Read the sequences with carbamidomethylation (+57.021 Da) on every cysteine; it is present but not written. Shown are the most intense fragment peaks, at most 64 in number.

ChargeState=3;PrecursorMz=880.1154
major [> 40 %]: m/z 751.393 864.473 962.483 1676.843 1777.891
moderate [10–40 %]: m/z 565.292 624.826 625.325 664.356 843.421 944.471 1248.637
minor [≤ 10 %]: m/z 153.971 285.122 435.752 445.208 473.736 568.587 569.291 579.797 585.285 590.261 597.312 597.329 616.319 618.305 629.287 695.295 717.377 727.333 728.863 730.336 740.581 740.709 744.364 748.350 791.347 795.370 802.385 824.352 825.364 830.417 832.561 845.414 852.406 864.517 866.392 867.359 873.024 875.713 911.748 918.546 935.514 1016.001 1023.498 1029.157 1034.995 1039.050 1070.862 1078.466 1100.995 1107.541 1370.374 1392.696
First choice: VEATVM[Oxidation]TLTPPSFPDTALSVSTTTR - fairly confident
Theoretical neutral mass: 2637.3207 Da
Bonds covered: 9 of 24
Neutral mass: 2637.324 Da
Stretches of unproven order: V1-T7, P10-F13, P14-T16, S21-R25
Peaks accounted for: {"y5": 565.29, "y6": 664.36, "y7": 751.39, "y8": 864.47, "y9": 935.51, "y12": 1248.64, "y12++": 624.83, "y16": 1676.84, "y17": 1777.89, "b7": 748.35, "b9": 962.48, "y16-NH3++": 830.42, "b7-H2O": 730.34, "b8-H2O": 843.42, "b9-H2O": 944.47, "internal PDTALS": 585.29, "y12++ isotope": 625.33}

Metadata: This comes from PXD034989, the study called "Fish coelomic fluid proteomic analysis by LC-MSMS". enzyme=trypsin. For these measurements the instrument was timsTOF Pro.